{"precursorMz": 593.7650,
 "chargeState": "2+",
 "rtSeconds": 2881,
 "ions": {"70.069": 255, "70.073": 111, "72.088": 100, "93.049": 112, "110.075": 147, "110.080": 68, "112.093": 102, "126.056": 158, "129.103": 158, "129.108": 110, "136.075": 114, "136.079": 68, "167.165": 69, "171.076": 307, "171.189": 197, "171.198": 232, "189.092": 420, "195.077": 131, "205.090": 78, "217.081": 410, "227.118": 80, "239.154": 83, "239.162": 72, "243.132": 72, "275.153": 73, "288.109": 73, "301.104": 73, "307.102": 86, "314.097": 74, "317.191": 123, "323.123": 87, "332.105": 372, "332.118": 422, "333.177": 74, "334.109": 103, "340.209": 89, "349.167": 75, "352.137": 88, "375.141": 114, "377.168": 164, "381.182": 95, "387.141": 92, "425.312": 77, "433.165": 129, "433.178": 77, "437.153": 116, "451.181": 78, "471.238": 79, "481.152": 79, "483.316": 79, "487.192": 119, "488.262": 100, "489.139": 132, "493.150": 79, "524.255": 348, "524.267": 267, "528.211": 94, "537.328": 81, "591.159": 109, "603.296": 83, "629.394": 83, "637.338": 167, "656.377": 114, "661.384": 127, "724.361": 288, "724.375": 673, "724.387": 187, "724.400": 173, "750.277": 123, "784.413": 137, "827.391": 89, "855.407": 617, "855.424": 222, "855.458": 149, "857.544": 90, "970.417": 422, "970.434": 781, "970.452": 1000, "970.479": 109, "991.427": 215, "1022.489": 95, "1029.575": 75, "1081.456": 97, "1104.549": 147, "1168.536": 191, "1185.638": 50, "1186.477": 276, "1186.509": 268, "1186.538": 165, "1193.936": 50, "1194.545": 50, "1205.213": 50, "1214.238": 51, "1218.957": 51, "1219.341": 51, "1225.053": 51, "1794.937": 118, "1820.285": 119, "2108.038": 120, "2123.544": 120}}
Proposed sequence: SEDMSIRYW 99%
Modifications: none | Formula: C52H75N13O17S | Explained intensity: 24% | Bond coverage: 5 of 8 | Protein match: TAF5-like RNA polymerase II p300/CBP-associated factor-associated factor 65 kDa subunit 5L (TAF5L, O75529) | Protein's organism: Homo sapiens | Order not shown by the fragments: S1-E2, R7-W9
Peak identities: [(970.452, "y7"), (724.375, "y5"), (217.081, "b2"), (332.105, "b3"), (1186.509, "prec"), (524.267, "y3"), (855.424, "y6"), (637.338, "y4"), (136.075, "imm Y"), (488.262, "int. MSIR"), (1081.456, "y8-H2O"), (314.097, "b3-H2O")]

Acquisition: Organism: Homo sapiens. Recorded for this sample: strain: LCL 721.220; material: B-lymphoblast cell line; genotype: HLA-B*44:05 with tapasin; extract: MHC class I immunoaffinity purified peptides, acid eluted; fraction: 2. The spectra come from peptides that were not subjected to protease digestion. MS/MS acquired on TripleTOF 5600.